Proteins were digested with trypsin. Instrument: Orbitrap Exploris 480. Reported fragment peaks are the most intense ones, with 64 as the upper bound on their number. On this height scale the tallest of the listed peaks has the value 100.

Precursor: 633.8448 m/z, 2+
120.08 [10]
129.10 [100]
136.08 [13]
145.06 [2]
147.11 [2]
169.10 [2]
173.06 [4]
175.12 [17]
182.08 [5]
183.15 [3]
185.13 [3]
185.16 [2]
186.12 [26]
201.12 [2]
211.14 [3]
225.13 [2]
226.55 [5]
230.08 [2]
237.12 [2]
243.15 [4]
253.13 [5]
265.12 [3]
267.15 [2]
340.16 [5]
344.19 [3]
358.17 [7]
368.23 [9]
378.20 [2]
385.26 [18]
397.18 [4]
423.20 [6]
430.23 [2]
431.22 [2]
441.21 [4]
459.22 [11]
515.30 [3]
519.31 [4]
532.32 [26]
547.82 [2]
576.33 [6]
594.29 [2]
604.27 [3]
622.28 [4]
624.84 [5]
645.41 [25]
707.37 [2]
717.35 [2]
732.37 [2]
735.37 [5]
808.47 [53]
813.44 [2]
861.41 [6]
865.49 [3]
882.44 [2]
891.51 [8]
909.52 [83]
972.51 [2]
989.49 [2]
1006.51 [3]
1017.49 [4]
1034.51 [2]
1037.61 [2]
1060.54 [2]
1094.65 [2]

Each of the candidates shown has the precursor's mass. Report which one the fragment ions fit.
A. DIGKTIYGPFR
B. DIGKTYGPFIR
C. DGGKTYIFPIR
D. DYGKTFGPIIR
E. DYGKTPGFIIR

C fits best.

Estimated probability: 99%
Ion assignments: 120.08 [imm(F)] | 136.08 [imm(Y)] | 145.06 [a2] | 173.06 [b2] | 175.12 [y1] | 183.15 [internal PI-CO] | 186.12 [internal GK] | 211.14 [internal PI] | 230.08 [b3] | 237.12 [internal TY-CO] | 243.15 [internal GGK] | 265.12 [internal TY] | 340.16 [b4-H2O] | 344.19 [internal GGKT] | 358.17 [b4] | 368.23 [y3-NH3] | 378.20 [internal TYI] | 385.26 [y3] | 441.21 [b5-H2O] | 459.22 [b5] | 515.30 [y4-NH3] | 519.31 [y8 2+] | 532.32 [y4] | 547.82 [y9 2+] | 576.33 [y10 2+] | 594.29 [a6] | 604.27 [b6-H2O] | 622.28 [b6] | 624.84 [prec-H2O 2+] | 645.41 [y5] | 707.37 [a7] | 717.35 [b7-H2O] | 735.37 [b7] | 808.47 [y6] | 882.44 [b8] | 891.51 [y7-H2O] | 909.52 [y7] | 1037.61 [y8]